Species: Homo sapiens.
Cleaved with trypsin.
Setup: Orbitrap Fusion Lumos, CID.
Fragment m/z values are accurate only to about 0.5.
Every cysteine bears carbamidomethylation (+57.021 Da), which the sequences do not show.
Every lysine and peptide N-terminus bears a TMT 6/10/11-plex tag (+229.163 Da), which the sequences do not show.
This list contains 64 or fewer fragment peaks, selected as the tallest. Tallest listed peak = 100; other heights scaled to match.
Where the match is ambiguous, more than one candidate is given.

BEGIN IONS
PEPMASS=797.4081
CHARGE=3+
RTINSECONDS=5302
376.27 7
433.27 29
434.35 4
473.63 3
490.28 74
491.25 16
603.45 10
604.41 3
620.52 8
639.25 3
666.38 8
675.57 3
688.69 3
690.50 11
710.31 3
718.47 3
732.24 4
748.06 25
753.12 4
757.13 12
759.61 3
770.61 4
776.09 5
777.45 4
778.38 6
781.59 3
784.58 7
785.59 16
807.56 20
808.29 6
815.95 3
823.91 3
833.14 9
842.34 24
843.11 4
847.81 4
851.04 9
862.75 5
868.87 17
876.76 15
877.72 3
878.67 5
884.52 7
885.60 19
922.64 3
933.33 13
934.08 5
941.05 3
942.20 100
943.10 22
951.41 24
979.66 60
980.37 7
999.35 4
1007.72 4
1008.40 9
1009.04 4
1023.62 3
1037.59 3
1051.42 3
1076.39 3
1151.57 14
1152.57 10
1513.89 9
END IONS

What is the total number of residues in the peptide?
Length: 18 residues.

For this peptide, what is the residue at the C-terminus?
Lysine (K)

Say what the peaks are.
376.27	y1+ +K
433.27	y2+ +G
603.45	y4+ +LG
690.50	y5+ +S
777.45	y6+ +S
878.67	y7+ +T
620.52	y10++ +PTY
1151.57	b8+
675.57	b10++ +PT
757.13	b11++ +Y
807.56	b12++ +T
851.04	b13++ +S
979.66	b16++ +SLG
1023.62	y8-H2O+
666.38	b10-H2O++
748.06	b11-H2O++
885.60	b14-H2O++
490.28	y3+ or b2+
842.34	b13-H2O++ or b13-NH3++
942.20	b15-H2O++ or y16-H2O++
951.41	y16++ or b15++
1008.40	b17++ or a7+
434.35	y2+ isotope
604.41	y4+ isotope
1152.57	b8+ isotope

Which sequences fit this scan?
FLEENSSDPTYTSSLGGK
Estimated confidence: 0.99

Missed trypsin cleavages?
No missed sites.

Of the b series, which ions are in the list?
b8, b10, b11, b12, b13 and b16.

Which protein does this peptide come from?
Ephrin type-B receptor 4 (EPHB4, P54760), residues 764 to 781.

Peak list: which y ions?
y1, y2, y4, y5, y6, y7 and y10.